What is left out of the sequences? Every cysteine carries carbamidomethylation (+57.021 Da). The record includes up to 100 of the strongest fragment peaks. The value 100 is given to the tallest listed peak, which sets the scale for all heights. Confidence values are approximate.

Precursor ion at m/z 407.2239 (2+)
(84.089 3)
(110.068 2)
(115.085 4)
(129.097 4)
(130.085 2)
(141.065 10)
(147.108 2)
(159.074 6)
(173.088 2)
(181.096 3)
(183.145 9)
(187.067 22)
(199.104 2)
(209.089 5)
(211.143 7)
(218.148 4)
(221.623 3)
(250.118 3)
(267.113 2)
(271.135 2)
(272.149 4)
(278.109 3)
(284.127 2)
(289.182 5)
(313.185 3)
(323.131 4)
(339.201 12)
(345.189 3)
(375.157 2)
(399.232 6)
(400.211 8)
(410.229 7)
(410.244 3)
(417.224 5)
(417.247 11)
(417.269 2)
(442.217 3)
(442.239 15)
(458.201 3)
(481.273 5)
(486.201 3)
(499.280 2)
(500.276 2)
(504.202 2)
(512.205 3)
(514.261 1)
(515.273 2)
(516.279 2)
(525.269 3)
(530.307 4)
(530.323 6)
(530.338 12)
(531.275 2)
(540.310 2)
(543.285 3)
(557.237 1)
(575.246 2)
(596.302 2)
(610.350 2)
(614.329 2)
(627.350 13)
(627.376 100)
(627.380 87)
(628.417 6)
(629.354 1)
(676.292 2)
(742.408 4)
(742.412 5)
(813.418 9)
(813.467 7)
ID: ADPIQAAK - 0.99
Mods: none; Chemical formula: C35H60N10O12; Mass error: -7.3 ppm; Explained intensity: 33%; Bond coverage: 6 of 7; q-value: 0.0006; Measured neutral mass: 812.433 Da; Order taken from the database: A7-K8
Peaks accounted for: 130.085 (y1-17), 159.074 (a2), 218.148 (y2), 284.127 (b3), 289.182 (y3), 313.185 (internal-IQA), 339.201 (internal-PIQ), 399.232 (y4-18), 417.247 (y4), 481.273 (internal-PIQAA), 525.269 (b5), 530.323 (y5), 596.302 (b6), 610.350 (y6-17), 627.380 (y6), 742.408 (y7)

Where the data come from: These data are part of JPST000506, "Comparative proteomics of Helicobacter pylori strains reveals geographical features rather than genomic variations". The sample: organism: Helicobacter pylori. Enzyme used for proteolysis: trypsin.